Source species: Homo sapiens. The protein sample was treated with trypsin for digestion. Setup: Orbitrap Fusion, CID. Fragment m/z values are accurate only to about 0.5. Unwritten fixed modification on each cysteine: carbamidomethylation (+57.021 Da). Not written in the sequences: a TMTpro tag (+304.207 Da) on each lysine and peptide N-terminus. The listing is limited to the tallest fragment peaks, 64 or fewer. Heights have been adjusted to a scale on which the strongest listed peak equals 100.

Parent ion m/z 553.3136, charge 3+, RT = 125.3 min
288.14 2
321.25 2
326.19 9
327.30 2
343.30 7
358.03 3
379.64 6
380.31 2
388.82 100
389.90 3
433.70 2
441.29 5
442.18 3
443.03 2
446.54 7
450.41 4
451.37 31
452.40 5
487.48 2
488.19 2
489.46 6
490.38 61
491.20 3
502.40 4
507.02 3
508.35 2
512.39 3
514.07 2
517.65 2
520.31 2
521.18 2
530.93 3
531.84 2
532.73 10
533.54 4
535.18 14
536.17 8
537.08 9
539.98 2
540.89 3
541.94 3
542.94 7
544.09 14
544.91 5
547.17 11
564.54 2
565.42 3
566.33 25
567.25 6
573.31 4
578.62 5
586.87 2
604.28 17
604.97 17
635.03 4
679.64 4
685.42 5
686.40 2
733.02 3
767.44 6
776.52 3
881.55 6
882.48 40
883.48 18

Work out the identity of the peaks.
451.37 [y1]; 566.33 [y2]; 776.52 [y4]; 388.82 [y4^2]; 767.44 [b4]; 882.48 [b5]; 490.38 [b6^2]; 604.28 [b8^2 or b3]; 452.40 [y1 iso1]; 567.25 [y2 iso1]; 883.48 [b5 iso1]

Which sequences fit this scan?
AIDYDPLDK 99%

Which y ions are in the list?
y1, y2 and y4.

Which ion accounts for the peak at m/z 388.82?
m/z 388.82 represents y4^2, namely the last 4 residues (PLDK), charge 2+.